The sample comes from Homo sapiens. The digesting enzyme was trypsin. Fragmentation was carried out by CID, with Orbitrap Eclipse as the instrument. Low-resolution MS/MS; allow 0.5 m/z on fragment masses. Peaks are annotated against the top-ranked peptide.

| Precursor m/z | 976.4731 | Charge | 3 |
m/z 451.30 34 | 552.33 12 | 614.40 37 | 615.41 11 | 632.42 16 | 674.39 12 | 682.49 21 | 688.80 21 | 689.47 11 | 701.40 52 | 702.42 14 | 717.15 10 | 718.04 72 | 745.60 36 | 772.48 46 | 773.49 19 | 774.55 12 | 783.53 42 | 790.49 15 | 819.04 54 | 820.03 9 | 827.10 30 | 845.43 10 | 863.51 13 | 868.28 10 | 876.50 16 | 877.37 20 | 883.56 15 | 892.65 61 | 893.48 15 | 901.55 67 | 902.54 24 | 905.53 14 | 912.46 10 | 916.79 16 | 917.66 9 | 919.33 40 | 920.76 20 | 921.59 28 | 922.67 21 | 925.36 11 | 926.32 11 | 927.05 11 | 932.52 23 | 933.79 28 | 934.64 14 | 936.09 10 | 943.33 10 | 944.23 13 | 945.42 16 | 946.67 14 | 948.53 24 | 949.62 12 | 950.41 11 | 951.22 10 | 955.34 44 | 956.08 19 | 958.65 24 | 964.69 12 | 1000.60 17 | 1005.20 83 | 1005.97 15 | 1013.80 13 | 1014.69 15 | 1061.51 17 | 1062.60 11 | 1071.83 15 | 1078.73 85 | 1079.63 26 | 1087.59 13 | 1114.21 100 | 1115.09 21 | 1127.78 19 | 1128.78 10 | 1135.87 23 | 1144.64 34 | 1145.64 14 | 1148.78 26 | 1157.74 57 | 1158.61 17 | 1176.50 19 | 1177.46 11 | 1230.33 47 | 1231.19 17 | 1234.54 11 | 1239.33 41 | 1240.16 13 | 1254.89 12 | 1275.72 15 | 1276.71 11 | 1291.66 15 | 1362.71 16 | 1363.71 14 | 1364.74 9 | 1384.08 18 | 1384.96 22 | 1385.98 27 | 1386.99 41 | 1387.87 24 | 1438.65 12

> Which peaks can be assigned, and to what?
451.30 = y1 +K(tmtpro), 614.40 = y2 +Y, 701.40 = y3 +S, 772.48 = y4 +A, 901.55 = y5 +E, 1000.60 = y6 +V, 1087.59 = y7 +S, 1144.64 = y8 +G, 1291.66 = y9 +M(ox), 1362.71 = y10 +A, 552.33 = b8++, 1234.54 = b9 +M, 718.04 = b11++ +EA, 783.53 = b12++ +M, 819.04 = b13++ +A, 892.65 = b14++ +M(ox), 964.69 = b16++ +GS, 1078.73 = b18++ +VE, 1114.21 = b19++ +A, 1157.74 = b20++ +S, 1239.33 = b21++ +Y, 1005.20 = b17-H2O++, 883.56 = b14-H2O++ or y5-H2O, 615.41 = y2 isotope, 702.42 = y3 isotope, 773.49 = y4 isotope, 902.54 = y5 isotope, 1145.64 = y8 isotope

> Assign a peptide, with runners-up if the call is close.
(tmtpro)-ASSHSTDLMEAMAM(ox)GSVEASYK(tmtpro) - 0.98

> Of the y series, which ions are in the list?
y1, y2, y3, y4, y5, y6, y7, y8, y9 and y10.

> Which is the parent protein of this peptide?
Isoform M1 of Pyruvate kinase PKM (PKM, P14618-2), residues 401 to 422.

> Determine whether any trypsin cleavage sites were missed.
None present.

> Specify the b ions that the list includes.
b8, b9, b11, b12, b13, b14, b16, b18, b19, b20 and b21.